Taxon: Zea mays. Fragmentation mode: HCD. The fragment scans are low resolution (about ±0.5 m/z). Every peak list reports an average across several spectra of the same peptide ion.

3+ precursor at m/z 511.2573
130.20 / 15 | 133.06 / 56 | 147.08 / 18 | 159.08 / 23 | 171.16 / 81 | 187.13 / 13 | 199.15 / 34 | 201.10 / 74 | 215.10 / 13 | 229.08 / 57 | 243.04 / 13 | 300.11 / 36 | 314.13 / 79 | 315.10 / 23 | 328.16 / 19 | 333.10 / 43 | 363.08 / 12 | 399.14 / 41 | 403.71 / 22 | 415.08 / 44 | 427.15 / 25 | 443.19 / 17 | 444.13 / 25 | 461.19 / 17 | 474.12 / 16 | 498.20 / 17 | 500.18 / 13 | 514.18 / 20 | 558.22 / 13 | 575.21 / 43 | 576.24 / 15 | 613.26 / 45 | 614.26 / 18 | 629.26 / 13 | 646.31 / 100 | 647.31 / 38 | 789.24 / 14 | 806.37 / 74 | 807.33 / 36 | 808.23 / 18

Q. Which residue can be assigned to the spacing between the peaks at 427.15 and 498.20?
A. A difference of 71.05 is observed; it matches alanine (A), residue mass 71.04.

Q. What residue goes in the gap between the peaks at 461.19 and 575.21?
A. Gap 114.02: asparagine (N), residue mass 114.04.

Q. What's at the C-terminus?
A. K, lysine.

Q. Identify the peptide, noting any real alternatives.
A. VVDLADIC[Carbamidomethyl]ANQWK
Confidence in the match: very strong

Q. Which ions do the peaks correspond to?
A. [(147.08, "y1"), (159.08, "immonium W"), (171.16, "a2"), (199.15, "b2"), (314.13, "b3"), (333.10, "y2"), (403.71, "y6(2+)"), (427.15, "b4"), (443.19, "y3-H2O"), (444.13, "y3-NH3 or b8(2+)"), (461.19, "y3"), (498.20, "b5"), (558.22, "y4-NH3"), (575.21, "y4"), (576.24, "y4 M+1"), (613.26, "b6"), (614.26, "b6 M+1"), (629.26, "y5-NH3"), (646.31, "y5"), (647.31, "y5 M+1"), (789.24, "y6-NH3"), (806.37, "y6"), (807.33, "y6 M+1")]

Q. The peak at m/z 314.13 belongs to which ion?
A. m/z 314.13, ion b3, the first 3 residues (VVD), charge 1+.

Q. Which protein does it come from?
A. Glyceraldehyde-3-phosphate dehydrogenase A, chloroplastic (GAPA, P09315), residues 391 to 403.

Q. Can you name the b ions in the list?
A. b2, b3, b4, b5 and b6.

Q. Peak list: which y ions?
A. y1, y2, y3, y4, y5 and y6.